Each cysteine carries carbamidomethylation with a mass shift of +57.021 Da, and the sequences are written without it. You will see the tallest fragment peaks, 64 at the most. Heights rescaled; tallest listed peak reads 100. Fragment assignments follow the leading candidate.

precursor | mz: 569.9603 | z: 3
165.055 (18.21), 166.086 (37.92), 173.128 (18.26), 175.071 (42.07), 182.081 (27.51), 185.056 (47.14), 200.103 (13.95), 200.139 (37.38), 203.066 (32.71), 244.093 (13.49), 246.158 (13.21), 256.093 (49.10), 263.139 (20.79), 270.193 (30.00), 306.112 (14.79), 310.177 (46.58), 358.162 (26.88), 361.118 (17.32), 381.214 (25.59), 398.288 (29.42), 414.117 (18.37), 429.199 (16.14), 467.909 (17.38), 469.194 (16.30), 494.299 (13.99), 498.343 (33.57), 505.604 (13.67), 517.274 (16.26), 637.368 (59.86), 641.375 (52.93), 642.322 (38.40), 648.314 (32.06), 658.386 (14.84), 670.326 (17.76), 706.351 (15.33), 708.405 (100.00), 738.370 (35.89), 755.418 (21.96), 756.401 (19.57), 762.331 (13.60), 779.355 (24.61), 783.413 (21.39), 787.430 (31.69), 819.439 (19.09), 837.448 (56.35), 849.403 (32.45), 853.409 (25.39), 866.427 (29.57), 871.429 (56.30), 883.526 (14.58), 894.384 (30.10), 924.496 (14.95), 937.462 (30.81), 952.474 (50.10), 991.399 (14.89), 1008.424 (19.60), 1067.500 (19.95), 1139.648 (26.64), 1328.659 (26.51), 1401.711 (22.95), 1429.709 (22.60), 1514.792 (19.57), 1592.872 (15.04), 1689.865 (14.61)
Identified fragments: 166.086 [y1], 637.368 [y5], 708.405 [y6], 837.448 [y7], 952.474 [y8], 1067.500 [y9], 270.193 [b2], 398.288 [b3], 641.375 [b5], 756.401 [b6], 871.429 [b7], 1328.659 [b11], 1429.709 [b12], 819.439 [y7-H2O], 706.351 [b12-H2O^2], 1401.711 [a12]
Best match: RLKQDDDEATRTLF
Reliability: 99%
PTMs: none | Calculated mass: 1706.8588 Da | Bonds covered: 10 of 13 | Residues whose order the peaks leave open: R1-L2, Q4-D5, T10-R11

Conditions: The biological material was derived from Caenorhabditis elegans. Sample conditions: strain: syp-4::ha(ie29); gfp::cosa-1(meIs8); genotype: HA-tagged SYP-4, GFP-tagged COSA-1; material: meiotic nuclei from germline; time: young adult (48 hours after L1); medium: peptone-enriched nematode growth medium with E. coli OP50; treatment: bait: anti-HA antibody (SYP-4::HA); extract: anti-HA immunoprecipitation, in-gel digestion. Protease: chymotrypsin.